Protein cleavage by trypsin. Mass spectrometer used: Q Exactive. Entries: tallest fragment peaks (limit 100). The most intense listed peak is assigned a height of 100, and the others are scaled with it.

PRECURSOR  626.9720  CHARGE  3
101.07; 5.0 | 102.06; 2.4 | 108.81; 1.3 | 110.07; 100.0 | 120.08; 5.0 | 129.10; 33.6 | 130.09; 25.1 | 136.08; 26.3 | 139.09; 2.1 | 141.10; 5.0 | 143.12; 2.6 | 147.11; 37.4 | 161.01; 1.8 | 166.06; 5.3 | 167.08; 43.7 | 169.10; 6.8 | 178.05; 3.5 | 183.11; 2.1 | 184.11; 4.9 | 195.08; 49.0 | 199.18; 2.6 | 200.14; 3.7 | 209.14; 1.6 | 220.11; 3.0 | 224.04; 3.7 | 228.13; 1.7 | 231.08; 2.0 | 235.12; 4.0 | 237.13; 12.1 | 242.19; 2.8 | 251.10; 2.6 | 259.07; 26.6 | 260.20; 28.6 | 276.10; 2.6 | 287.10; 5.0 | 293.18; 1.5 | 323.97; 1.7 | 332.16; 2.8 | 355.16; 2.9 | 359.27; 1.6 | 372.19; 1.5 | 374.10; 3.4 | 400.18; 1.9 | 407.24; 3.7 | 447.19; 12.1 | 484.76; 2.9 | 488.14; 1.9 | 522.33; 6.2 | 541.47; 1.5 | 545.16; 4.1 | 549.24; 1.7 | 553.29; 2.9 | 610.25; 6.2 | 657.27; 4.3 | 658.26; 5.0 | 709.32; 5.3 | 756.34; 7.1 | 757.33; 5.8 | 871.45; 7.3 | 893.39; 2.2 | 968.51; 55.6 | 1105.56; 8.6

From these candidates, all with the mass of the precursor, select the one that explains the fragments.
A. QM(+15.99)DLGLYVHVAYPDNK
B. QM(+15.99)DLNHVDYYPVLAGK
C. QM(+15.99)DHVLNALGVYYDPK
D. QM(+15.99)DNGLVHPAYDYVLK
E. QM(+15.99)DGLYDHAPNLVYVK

Best fit: D

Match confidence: 99%
Matched peaks: 101.07 (a1+); 110.07 (immonium H); 129.10 (y1-H2O+); 130.09 (y1-NH3+); 136.08 (immonium Y); 141.10 (int. PA-CO); 147.11 (y1+); 169.10 (int. PA); 209.14 (int. VH-CO); 235.12 (int. HP); 237.13 (int. VH); 242.19 (y2-H2O+); 259.07 (b2-NH3+); 260.20 (y2+); 276.10 (b2+); 287.10 (int. DNG); 332.16 (int. PAY); 359.27 (y3+); 374.10 (b3-NH3+); 400.18 (int. DNGL); 407.24 (int. GLVH); 447.19 (int. PAYD); 484.76 (y8++); 488.14 (b4-NH3+); 522.33 (y4+); 545.16 (b5-NH3+); 553.29 (y9++); 610.25 (int. PAYDY); 657.27 (b6-H2O+); 709.32 (int. PAYDYV); 756.34 (b7-H2O+); 757.33 (b7-NH3+); 871.45 (y7+); 893.39 (b8-H2O+); 968.51 (y8+); 1105.56 (y9+)